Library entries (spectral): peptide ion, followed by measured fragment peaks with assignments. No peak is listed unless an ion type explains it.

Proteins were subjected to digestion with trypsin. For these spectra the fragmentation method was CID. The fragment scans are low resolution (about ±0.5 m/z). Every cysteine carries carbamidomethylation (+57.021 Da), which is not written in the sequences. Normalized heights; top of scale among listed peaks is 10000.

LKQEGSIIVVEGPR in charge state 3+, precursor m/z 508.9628
329.1: 6294 [y3]
435.1: 2742 [b8 2+]
458.1: 3213 [y4]
459.2: 1277 [y4 M+1]
484.8: 4773 [b9 2+]
499.3: 2170 [b4]
534.4: 3848 [b10 2+]
557.1: 3425 [y5]
598.9: 10000 [b11 2+]
656.1: 1921 [y6]
676.2: 2935 [b13 2+]
Est. probability: 0.99

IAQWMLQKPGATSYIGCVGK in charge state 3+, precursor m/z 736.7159
520.1: 3552 [y5]
605.1: 5172 [y12 2+]
630.1: 3297 [b5]
633.1: 3150 [y6]
663.4: 3968 [b12 2+]
669.1: 4093 [y13 2+]
789.9: 10000 [y15 2+]
796.2: 2967 [y7]
797.2: 1902 [y7 M+1]
844.8: 3808 [b15 2+]
855.2: 4551 [y16 2+]
883.1: 2171 [y8]
948.4: 6345 [y17 2+]
1003.0: 2334 [b18 2+]
Est. probability: 0.99